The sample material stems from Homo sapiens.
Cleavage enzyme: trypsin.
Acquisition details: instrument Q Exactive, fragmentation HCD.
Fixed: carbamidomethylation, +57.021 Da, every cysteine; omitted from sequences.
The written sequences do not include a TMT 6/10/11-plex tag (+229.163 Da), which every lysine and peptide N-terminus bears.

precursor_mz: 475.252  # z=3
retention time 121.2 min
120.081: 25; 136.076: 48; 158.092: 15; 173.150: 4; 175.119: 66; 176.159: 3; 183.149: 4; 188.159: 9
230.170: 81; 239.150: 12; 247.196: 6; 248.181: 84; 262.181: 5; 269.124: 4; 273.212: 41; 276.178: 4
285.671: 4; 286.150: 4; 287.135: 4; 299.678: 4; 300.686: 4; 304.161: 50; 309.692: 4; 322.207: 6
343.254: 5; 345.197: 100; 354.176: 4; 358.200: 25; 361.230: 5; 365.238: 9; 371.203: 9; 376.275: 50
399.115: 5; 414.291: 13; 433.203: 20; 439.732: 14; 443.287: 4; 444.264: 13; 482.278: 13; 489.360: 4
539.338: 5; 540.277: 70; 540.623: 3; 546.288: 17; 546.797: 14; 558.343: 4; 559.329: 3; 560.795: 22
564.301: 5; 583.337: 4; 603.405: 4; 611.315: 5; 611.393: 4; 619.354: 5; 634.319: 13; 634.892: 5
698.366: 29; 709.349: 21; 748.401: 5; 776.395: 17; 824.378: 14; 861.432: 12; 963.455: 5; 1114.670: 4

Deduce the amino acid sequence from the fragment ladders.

The precursor m/z of 475.252 at charge 3+ translates to a neutral mass of 1422.734 Da.

In the y series, reading runs from the C-terminus and begins at water plus a proton (19.018):
y1 175.119: +156.101 = R
y2 304.161: +129.042 = E
y3 433.203: +129.042 = E
y4 546.288: +113.085 = L/I
y5 709.349: +163.061 = Y
y6 824.378: +115.029 = D
The gap from the last y ion to the whole peptide (MH+) is 599.36, which corresponds to an unresolved gap

The b ions, taken from the N-terminus, build up from a proton (1.007):
b1 345.197: +344.190 = D with the terminal +229.16
b2 444.264: +99.067 = V

Between the cleavages of b 444.264 and y 824.378, by the precursor mass: 156.11 = R

It matches DVRDYLEER, which is 1422.731 Da by calculation. Caveat: nothing in these steps tells L from I.

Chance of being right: 99%
Ions assigned: 175.119 -> y(1) | 304.161 -> y(2) | 433.203 -> y(3) | 546.288 -> y(4) | 709.349 -> y(5) | 824.378 -> y(6) | 540.277 -> y(8)²⁺ | 345.197 -> b(1) | 444.264 -> b(2) | 300.686 -> b(3)²⁺ | 358.200 -> b(4)²⁺ | 439.732 -> b(5)²⁺ | 560.795 -> b(7)²⁺ | 158.092 -> y(1)-NH3 | 286.150 -> y(2)-H2O | 287.135 -> y(2)-NH3 | 963.455 -> y(7)-NH3 | 583.337 -> b(3)-NH3 | 698.366 -> b(4)-NH3 | 861.432 -> b(5)-NH3 | 371.203 -> internal VRD | 136.076 -> imm(Y) | 230.170 -> whole tag